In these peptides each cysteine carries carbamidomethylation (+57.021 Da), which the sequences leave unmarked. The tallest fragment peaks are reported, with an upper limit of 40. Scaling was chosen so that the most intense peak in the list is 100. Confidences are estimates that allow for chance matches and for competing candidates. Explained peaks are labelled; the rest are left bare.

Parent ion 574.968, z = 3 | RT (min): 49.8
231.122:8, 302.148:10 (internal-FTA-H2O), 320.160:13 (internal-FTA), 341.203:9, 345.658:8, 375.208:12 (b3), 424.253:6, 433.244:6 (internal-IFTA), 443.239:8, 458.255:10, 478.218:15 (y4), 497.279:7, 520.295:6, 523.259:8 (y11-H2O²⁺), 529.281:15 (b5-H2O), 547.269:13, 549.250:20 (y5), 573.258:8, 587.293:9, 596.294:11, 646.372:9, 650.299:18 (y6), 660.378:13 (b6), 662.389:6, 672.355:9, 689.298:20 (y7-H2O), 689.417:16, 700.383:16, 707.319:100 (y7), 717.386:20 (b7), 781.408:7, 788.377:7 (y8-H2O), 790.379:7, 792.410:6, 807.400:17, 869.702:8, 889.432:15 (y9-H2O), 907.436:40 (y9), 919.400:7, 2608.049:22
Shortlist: {"NIFTALGVTVGTAEDSK": "99%"}
PTMs: none
Calculated monoisotopic mass: 1721.8836 Da
Intensity explained: 59%
Protein match: DNA gyrase subunit B (gyrB, A0A1M7C1Y7)
Residues: 479-495
Protein's organism: Flavobacterium johnsoniae
Neutral mass: 1721.882 Da

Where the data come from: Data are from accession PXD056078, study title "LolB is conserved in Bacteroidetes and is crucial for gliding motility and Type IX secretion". The sample under study is from Flavobacterium johnsoniae. The digest was prepared with trypsin. Mass spectrometer: timsTOF Pro.